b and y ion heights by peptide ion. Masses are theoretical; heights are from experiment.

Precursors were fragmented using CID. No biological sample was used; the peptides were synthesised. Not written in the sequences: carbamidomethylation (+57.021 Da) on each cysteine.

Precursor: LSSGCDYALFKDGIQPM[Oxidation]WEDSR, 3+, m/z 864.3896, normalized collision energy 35
262.151	10	y2
377.178	3	y3
420.171	4	y6^2
468.698	30	y7^2
505.208	2	b5
506.221	4	y4
532.727	6	y8^2
589.269	4	y9^2
617.780	3	y10^2
620.234	8	b6
621.795	3	b11^2
675.293	10	y11^2
679.308	4	b12^2
692.300	13	y5
707.819	5	b13^2
739.341	28	y12^2
764.361	11	b14^2
783.298	10	b7
812.875	47	y13^2
828.390	51	b15^2
839.335	11	y6
854.335	30	b8
869.417	6	y14^2
904.935	39	y15^2
936.388	100	y7
950.434	4	b17^2
967.419	12	b9
986.467	29	y16^2
1043.474	16	b18^2
1064.447	18	y8
1107.995	5	b19^2
1114.487	10	b10
1123.996	22	y18^2
1152.507	35	y19^2
1165.509	26	b20^2
1177.531	2	y9
1196.023	79	y20^2
1209.025	3	b21^2
1234.552	6	y10
1239.539	19	y21^2
1242.582	4	b11
1349.579	4	y11
1357.609	5	b12
1414.631	2	b13
1527.715	9	b14
1655.773	12	b15

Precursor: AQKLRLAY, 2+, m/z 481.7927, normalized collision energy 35
182.081	27	y1
200.103	37	b2
253.118	7	y2
299.195	3	b5^2
328.198	4	b3
355.737	9	b6^2
366.202	3	y3
382.245	51	y6^2
391.256	63	b7^2
441.282	15	b4
446.274	8	y7^2
522.303	30	y4
597.383	12	b5
635.388	88	y5
710.467	10	b6
763.482	100	y6
781.504	23	b7

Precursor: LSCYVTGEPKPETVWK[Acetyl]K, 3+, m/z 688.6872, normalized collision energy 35
201.123	1	b2
252.152	1	y3^2
361.154	3	b3
465.258	8	y7^2
503.298	2	y3
524.217	4	b4
529.306	1	y8^2
577.832	35	y9^2
602.366	2	y4
623.286	12	b5
642.353	4	y10^2
670.864	46	y11^2
681.324	2	b12^2
703.414	2	y5
721.388	65	y12^2
724.333	3	b6
770.922	58	y13^2
781.355	2	b7
852.454	70	y14^2
910.398	7	b8
929.509	10	y7
932.469	100	y15^2
959.474	2	b16^2
975.985	44	y16^2
1135.545	2	b10
1154.657	1	y9

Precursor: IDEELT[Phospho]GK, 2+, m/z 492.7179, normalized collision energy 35
204.134	10	y2
229.118	73	b2
358.161	15	b3
378.662	4	y6^2
385.148	35	y3
436.176	4	y7^2
487.203	6	b4
498.232	4	y4
600.288	13	b5
627.275	19	y5
756.318	100	y6
871.344	54	y7

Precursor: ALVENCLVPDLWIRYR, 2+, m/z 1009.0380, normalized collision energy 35
338.182	2	y2
494.283	2	y3
527.282	3	b5
559.809	3	y8^2
607.367	2	y4
609.343	2	y9^2
665.885	2	y10^2
687.313	5	b6
745.900	6	y11^2
793.447	4	y5
800.397	6	b7
802.922	47	y12^2
867.443	4	y13^2
899.466	11	b8
906.531	100	y6
916.977	6	y14^2
973.519	2	y15^2
1111.545	5	b10
1118.611	21	y8
1217.679	3	y9
1330.763	1	y10
1679.894	2	b14
1842.957	4	b15

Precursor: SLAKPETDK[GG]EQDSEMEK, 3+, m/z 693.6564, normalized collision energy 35
200.631	2	b4^2
201.123	4	b2
272.160	5	b3
276.155	3	y2
400.255	4	b4
407.196	10	y3
433.682	1	y7^2
497.308	1	b5
536.238	5	y4
542.785	5	b9^2
607.307	12	b10^2
619.272	48	y9^2
623.271	27	y5
626.351	13	b6
671.336	15	b11^2
676.785	10	y10^2
727.398	16	b7
728.849	8	b12^2
738.297	34	y6
772.365	2	b13^2
791.831	2	y12^2
836.887	3	b14^2
840.357	100	y13^2
842.425	25	b8
866.356	34	y7
902.407	7	b15^2
904.404	24	y14^2
939.923	64	y15^2
966.928	17	b16^2
995.399	23	y8
996.465	12	y16^2
1084.563	3	b9
1213.606	2	b10
1237.536	2	y9

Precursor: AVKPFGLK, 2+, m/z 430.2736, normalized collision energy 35
147.113	7	y1
171.113	9	b2
260.197	1	y2
299.208	2	b3
317.218	3	y3
345.221	72	y6^2
394.755	12	y7^2
396.261	1	b4
464.287	3	y4
543.329	11	b5
561.340	100	y5
600.350	2	b6
689.434	51	y6
713.434	10	b7